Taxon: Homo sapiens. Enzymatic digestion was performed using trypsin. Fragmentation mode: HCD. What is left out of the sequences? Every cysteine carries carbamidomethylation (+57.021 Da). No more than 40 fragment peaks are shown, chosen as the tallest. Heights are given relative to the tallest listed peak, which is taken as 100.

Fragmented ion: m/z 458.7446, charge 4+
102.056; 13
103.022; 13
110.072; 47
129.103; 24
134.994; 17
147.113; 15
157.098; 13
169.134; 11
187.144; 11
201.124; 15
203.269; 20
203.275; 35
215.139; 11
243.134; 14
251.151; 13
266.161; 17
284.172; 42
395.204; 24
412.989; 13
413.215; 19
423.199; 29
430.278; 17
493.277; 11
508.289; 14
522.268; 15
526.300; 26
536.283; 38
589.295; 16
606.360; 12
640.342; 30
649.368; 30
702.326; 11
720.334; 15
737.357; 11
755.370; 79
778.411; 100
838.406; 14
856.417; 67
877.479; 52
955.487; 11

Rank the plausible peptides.
#1 VGDIHILEVTN[Deamidated]NLEHK	highly likely, 95%

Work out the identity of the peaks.
imm. E: 102.056
imm. H: 110.072
a2+: 129.103
y1+: 147.113
b2+: 157.098
int. VT: 201.124
int. LE-CO: 215.139
int. LE: 243.134
int. IH: 251.151
y2-H2O+: 266.161
y2+: 284.172
y3-H2O+: 395.204
y3+: 413.215
int. GDIH: 423.199
int. HILE: 493.277
y4-H2O+: 508.289
b5+: 522.268
y4+: 526.300
y5+: 640.342
y6-H2O+: 737.357
y6+: 755.370
y7-H2O+: 838.406
y7+: 856.417
b8+: 877.479
y8+: 955.487

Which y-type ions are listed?
y1, y2, y3, y4, y5, y6, y7 and y8.